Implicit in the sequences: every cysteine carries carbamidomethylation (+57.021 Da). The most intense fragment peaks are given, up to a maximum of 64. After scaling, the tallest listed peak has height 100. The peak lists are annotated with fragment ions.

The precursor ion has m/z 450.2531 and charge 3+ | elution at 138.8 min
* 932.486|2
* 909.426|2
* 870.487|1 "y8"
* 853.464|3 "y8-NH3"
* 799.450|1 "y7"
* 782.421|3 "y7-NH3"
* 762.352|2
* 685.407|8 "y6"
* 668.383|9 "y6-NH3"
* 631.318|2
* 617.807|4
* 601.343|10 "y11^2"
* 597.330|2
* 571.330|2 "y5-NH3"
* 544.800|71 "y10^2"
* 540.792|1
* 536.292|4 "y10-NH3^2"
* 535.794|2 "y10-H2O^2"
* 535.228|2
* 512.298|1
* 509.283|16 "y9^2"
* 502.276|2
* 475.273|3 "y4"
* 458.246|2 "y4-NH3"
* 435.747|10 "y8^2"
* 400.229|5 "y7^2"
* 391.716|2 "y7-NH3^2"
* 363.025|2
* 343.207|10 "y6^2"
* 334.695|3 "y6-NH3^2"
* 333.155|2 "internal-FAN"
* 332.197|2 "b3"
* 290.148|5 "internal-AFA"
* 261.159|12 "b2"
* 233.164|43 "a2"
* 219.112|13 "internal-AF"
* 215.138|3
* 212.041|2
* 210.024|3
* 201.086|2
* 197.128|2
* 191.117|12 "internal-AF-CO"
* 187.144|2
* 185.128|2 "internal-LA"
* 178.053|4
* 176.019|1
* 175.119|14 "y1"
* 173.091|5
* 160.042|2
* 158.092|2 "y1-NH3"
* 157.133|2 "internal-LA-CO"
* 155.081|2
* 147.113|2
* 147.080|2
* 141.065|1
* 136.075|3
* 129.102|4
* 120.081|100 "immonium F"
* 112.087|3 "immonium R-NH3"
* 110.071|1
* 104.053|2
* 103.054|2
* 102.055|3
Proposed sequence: FLAFANPLSGRR [confident]
Formula: C62H97N19O15; Calculated mass: 1347.7412 Da; Error: -2.7 ppm; Intensity explained: 85%; Bonds covered: 8 of 11; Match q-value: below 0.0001; From protein: Myozenin-2 (Myoz2, Q9JJW5); Protein positions: 219-230; Measured neutral mass: 1347.737 Da; Order taken from the database: P7-L8, S9-R11

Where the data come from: Organisms in this study: Homo sapiens and Mus musculus. Digestion enzyme: trypsin. The instrument used was Q Exactive.